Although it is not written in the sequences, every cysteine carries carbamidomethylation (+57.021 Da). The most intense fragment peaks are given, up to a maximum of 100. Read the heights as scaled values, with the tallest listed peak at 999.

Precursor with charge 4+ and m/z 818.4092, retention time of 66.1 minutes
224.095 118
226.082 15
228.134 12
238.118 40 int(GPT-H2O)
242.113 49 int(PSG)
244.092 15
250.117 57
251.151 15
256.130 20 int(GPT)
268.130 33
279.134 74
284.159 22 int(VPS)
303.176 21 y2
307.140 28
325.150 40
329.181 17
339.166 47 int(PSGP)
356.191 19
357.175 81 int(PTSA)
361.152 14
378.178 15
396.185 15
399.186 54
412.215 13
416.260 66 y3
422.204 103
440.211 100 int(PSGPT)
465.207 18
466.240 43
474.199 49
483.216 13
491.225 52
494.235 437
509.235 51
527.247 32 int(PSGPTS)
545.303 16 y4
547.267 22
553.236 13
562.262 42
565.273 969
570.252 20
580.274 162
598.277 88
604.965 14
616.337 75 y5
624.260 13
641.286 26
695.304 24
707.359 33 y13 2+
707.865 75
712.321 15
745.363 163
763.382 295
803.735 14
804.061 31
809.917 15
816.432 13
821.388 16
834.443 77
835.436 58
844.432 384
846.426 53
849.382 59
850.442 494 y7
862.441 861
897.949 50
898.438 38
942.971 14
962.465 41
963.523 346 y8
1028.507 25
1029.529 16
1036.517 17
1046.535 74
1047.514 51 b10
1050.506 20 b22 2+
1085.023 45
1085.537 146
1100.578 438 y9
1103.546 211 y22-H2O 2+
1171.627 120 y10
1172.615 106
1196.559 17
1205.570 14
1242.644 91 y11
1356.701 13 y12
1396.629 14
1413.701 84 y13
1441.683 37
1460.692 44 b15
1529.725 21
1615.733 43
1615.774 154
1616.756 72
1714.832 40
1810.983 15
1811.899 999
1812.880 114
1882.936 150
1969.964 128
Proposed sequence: (+43.01)-SNLHAPTVPSGPTSAPVSNGNAAHLSFAELQR
Match confidence: doubtful
Next best: none close

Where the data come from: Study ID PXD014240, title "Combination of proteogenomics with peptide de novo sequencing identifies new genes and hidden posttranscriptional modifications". Organism of origin: Sordaria macrospora. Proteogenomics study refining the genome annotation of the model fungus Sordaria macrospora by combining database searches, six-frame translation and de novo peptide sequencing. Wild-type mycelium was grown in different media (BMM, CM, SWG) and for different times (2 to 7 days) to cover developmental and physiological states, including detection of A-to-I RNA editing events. Conditions of this sample: strain: R19027 (wild type); genotype: wild type; genome: PRJNA391581; material: mycelium; time: 7 days; medium: BMM liquid medium; method: trypsin digestion, pH 8. The digest was prepared with trypsin.